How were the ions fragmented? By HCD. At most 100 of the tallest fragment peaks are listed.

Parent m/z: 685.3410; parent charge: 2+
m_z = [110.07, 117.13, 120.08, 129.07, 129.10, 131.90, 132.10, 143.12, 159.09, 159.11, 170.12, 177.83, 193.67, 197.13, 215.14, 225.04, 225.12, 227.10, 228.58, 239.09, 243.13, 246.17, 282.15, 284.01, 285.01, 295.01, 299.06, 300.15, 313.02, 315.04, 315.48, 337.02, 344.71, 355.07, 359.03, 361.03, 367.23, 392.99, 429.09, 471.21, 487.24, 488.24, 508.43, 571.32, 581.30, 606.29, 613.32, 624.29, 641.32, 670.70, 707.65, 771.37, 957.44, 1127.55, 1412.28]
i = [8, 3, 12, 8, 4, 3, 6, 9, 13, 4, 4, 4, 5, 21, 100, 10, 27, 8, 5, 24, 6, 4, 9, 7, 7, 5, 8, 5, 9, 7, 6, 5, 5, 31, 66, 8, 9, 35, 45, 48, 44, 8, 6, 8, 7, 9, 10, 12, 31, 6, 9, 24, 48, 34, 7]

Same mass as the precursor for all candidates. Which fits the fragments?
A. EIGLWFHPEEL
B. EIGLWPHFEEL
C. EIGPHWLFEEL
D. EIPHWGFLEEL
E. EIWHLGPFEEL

Candidate A: EIGLWFHPEEL.

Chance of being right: 0.99
Peak annotations: {"immonium H": 110.07, "immonium F": 120.08, "y1": 132.10, "immonium W": 159.09, "a2": 215.14, "b2-H2O": 225.12, "internal PE": 227.10, "b2": 243.13, "b3-H2O": 282.15, "b3": 300.15, "internal WFH": 471.21, "y4": 487.24, "b5-H2O": 581.30, "y5-H2O": 606.29, "y5": 624.29, "y6": 771.37, "y7": 957.44, "y9": 1127.55}